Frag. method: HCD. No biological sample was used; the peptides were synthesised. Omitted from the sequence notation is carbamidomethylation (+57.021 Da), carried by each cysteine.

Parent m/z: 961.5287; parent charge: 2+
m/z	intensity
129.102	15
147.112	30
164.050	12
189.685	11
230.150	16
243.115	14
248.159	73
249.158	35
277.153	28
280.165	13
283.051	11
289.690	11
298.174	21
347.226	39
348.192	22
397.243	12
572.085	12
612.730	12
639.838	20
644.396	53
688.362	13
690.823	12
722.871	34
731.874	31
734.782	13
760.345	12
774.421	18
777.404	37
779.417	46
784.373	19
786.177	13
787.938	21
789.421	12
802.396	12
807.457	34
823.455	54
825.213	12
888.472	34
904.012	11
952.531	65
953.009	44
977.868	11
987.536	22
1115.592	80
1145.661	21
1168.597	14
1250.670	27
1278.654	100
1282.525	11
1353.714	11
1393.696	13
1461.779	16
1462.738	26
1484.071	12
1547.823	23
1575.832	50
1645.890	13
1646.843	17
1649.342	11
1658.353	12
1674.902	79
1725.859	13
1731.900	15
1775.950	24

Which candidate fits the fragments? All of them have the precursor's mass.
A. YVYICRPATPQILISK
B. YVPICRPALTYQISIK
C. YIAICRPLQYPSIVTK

C
Matches among the b and y ions: 7 for A, 8 for B and 24 for C.

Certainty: very strong
Ions assigned: 147.112 is y1 | 248.159 is y2 | 347.226 is y3 | 644.396 is y6 | 807.457 is y7 | 1145.661 is y10 | 1461.779 is y12 | 787.938 is y13(2+) | 1645.890 is y14 | 823.455 is y14(2+) | 277.153 is b2 | 348.192 is b3 | 777.404 is b6 | 987.536 is b8 | 1115.592 is b9 | 1278.654 is b10 | 639.838 is b10(2+) | 688.362 is b11(2+) | 1462.738 is b12 | 731.874 is b12(2+) | 1575.832 is b13 | 1674.902 is b14 | 1775.950 is b15 | 888.472 is b15(2+) | 129.102 is y1-18 | 230.150 is y2-18 | 722.871 is b12-18(2+) | 779.417 is b13-18(2+) | 249.158 is a2 | 1250.670 is a10 | 1547.823 is a13 | 952.531 is precursor-18(2+) | 953.009 is precursor-17(2+) | 280.165 is int. PSI-18 | 298.174 is int. PSI | 397.243 is int. PSIV